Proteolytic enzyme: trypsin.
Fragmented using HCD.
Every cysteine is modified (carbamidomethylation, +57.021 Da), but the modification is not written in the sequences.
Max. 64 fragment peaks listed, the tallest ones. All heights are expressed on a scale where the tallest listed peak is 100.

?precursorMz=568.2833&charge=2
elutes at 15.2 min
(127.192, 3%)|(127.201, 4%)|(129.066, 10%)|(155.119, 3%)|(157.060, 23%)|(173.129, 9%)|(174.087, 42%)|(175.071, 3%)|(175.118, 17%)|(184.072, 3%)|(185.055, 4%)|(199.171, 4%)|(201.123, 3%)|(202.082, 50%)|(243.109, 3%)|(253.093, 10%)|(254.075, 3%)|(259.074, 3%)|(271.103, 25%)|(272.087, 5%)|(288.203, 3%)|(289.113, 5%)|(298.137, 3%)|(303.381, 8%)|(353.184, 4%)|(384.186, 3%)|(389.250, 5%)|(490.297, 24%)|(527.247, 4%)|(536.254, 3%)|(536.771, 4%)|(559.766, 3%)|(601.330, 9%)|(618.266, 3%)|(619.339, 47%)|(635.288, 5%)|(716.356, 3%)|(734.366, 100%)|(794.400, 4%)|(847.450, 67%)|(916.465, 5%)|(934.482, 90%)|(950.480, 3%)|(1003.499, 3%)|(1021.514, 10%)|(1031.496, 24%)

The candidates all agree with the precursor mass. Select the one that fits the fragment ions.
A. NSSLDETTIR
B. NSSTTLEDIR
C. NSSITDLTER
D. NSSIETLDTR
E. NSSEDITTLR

Option: A; peptide: NSSLDETTIR. Matched b and y ions: 11 for A, 7 for B, 8 for C, 7 for D and 9 for E.

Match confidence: 0.99
Annotated peaks: SS-H2O internal (157.060), SL-CO internal (173.129), a2 (174.087), SS internal (175.071), y1 (175.118), b2-H2O (184.072), b2-NH3 (185.055), SL internal (201.123), b2 (202.082), b3-H2O (271.103), b3-NH3 (272.087), y2 (288.203), b3 (289.113), b4-H2O (384.186), y3 (389.250), y4 (490.297), parent-NH3++ (559.766), y5-H2O (601.330), y5 (619.339), y6-H2O (716.356), y6 (734.366), y7 (847.450), y8-H2O (916.465), y8 (934.482), y9-H2O (1003.499), y9 (1021.514)